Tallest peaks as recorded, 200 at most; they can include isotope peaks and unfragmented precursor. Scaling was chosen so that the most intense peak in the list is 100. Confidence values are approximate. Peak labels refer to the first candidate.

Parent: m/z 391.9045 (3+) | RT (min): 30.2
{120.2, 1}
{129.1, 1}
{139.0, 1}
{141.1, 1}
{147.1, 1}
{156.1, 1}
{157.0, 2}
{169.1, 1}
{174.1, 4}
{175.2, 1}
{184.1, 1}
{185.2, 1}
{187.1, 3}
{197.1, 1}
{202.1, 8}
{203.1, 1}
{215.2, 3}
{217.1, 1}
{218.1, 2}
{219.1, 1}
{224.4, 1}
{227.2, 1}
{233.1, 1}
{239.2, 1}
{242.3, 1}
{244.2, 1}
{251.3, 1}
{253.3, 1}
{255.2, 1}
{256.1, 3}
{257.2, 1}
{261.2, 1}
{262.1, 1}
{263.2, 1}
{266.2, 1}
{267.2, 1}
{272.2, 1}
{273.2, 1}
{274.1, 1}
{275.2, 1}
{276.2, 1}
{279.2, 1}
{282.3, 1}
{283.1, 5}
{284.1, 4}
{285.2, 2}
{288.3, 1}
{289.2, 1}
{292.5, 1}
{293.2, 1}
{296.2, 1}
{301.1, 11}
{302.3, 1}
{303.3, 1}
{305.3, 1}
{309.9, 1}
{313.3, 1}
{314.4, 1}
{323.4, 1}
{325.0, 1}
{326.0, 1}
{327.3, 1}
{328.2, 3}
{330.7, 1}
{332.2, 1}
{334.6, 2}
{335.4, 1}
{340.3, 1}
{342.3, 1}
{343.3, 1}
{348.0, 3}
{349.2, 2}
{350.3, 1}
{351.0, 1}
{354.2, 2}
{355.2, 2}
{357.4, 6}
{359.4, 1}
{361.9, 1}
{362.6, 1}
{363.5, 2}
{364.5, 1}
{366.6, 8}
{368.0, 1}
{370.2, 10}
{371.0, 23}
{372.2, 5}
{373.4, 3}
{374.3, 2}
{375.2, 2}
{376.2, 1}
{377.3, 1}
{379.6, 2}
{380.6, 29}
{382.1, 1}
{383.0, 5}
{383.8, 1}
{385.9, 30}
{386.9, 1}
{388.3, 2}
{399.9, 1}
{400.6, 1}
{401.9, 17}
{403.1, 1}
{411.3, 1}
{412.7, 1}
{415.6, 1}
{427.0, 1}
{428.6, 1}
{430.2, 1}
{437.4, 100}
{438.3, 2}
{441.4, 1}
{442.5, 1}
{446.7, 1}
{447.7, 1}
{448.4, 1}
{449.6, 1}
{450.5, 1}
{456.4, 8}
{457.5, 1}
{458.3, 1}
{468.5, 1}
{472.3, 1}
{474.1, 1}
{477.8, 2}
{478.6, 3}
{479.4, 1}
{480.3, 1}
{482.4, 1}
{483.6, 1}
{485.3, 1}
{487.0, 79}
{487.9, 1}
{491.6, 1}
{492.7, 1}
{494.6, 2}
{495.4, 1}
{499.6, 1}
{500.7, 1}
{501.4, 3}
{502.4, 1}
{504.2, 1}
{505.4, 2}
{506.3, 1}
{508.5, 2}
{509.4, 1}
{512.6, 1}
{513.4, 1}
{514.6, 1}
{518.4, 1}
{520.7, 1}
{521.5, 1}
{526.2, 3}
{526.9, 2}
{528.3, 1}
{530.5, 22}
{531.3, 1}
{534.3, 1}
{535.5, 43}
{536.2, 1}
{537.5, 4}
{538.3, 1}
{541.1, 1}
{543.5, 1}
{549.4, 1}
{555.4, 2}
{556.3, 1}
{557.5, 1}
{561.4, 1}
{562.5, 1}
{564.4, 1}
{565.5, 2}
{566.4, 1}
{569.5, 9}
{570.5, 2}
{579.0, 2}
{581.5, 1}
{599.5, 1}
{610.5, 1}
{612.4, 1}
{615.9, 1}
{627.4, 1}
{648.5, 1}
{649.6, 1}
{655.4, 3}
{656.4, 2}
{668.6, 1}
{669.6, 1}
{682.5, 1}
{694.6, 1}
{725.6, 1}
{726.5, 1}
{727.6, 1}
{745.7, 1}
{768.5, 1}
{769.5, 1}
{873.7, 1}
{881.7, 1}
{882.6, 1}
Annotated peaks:
- 388.3: y3
- 501.4: y4
- 401.9: y7^2
- 437.4: y8^2
- 487.0: y9^2
- 530.5: y10^2
- 202.1: b2
- 301.1: b3
- 215.2: b5^2
- 526.2: b6
- 370.2: y3-18
- 283.1: b3-18
- 355.2: b4-17
- 655.4: b7-18
- 328.2: b7-18^2
- 174.1: a2
- 385.9: p-18^3
- 502.4: y4+i
Interpretation: NSVAGPFIIKK, very high
Elemental formula: C55H92N14O14
Precursor error: -0.1 ppm
Bonds covered: 8 of 10
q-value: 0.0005
Neutral mass: 1172.692 Da

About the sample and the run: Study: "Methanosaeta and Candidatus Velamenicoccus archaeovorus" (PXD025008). Conditions of this sample: run type: fraction series; organism: Methanosaeta and Candidatus Velamenicoccus archaeovorus (enrichment culture); material: cells; medium: methanogenic medium with limonene as carbon source; fraction: gel slice 10. The digestion used trypsin. Instrument: LTQ Orbitrap Velos, CID. Fragments were measured at unit resolution, so match them within 0.5 m/z.